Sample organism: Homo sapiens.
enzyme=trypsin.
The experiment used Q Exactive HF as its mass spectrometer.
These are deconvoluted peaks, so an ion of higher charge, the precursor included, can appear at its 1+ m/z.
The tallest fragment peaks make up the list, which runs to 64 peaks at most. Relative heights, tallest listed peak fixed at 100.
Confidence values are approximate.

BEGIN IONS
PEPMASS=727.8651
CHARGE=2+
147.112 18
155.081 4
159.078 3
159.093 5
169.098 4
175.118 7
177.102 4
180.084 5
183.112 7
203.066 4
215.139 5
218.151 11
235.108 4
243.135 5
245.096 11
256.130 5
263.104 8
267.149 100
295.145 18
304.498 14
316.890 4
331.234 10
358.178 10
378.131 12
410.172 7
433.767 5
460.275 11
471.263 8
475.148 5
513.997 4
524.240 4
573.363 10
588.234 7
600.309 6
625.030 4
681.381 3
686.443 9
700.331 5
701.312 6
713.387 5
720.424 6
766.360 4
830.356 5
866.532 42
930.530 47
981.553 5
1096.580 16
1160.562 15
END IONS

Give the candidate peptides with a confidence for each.
FFDDPM(+15.99)LLELAK
Certainty: firm

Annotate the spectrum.
y1 147.11 | internal LE-CO 215.14 | y2 218.15 | internal FD-CO 235.11 | internal LE 243.14 | internal PM(+15.99) 245.10 | internal FD 263.10 | a2 267.15 | b2 295.15 | y3 331.23 | internal PM(+15.99)L 358.18 | internal FDD 378.13 | b3 410.17 | y4 460.28 | internal PM(+15.99)LL 471.26 | internal DDPM(+15.99) 475.15 | y5 573.36 | internal PM(+15.99)LLE 600.31 | y6 686.44 | internal PM(+15.99)LLEL 713.39 | y8-CH4SO 866.53 | y8 930.53 | y10-CH4SO 1096.58

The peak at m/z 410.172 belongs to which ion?
Ion: b3. m/z: 410.172. Corresponds to the first 3 residues (FFD), charge 1+.

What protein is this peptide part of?
116 kDa U5 small nuclear ribonucleoprotein component (EFTUD2, Q15029), residues 952 to 963.

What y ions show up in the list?
y1, y2, y3, y4, y5, y6 and y8.